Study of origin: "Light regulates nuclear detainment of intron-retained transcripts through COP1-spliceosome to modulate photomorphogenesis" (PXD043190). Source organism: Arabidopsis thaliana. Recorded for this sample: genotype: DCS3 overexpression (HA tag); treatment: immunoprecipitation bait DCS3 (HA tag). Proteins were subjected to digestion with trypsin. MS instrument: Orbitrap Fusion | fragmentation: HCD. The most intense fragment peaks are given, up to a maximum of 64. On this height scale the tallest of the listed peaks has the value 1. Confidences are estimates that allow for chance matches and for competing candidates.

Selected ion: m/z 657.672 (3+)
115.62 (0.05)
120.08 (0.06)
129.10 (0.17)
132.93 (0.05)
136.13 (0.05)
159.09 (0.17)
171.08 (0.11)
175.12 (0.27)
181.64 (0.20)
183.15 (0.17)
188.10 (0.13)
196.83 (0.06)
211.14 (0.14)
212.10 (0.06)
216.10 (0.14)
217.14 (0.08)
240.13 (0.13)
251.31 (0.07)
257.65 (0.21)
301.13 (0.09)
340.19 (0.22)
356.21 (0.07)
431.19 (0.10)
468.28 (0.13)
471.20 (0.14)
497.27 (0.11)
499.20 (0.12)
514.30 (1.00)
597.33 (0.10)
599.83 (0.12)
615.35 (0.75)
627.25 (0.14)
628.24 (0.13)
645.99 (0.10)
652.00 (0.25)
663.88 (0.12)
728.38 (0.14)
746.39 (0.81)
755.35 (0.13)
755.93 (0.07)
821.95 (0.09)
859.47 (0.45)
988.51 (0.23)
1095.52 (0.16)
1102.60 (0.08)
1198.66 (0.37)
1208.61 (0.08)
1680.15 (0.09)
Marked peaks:
- imm(W), 159.09
- y1, 175.12
- internal-PL-CO, 183.15
- a2, 188.10
- internal-PL, 211.14
- b2, 216.10
- y4²⁺, 257.65
- internal-NW, 301.13
- internal-PLE, 340.19
- internal-EKPL, 468.28
- y4-NH3, 497.27
- b4-NH3, 499.20
- y4, 514.30
- y5-H2O, 597.33
- y10²⁺, 599.83
- y5, 615.35
- b5-H2O, 627.25
- b5-NH3, 628.24
- p-NH3³⁺, 652.00
- y11²⁺, 663.88
- y6-H2O, 728.38
- y6, 746.39
- b6-H2O, 755.35
- y7, 859.47
- y8, 988.51
- b9-NH3, 1095.52
- y10, 1198.66
- b10-NH3, 1208.61
Likeliest peptide: QSNWEKPLELMTPLER (0.99)
Explained intensity: 79%
Order not shown by the fragments: Q1-S2, N3-E5, P7-L8, P13-E15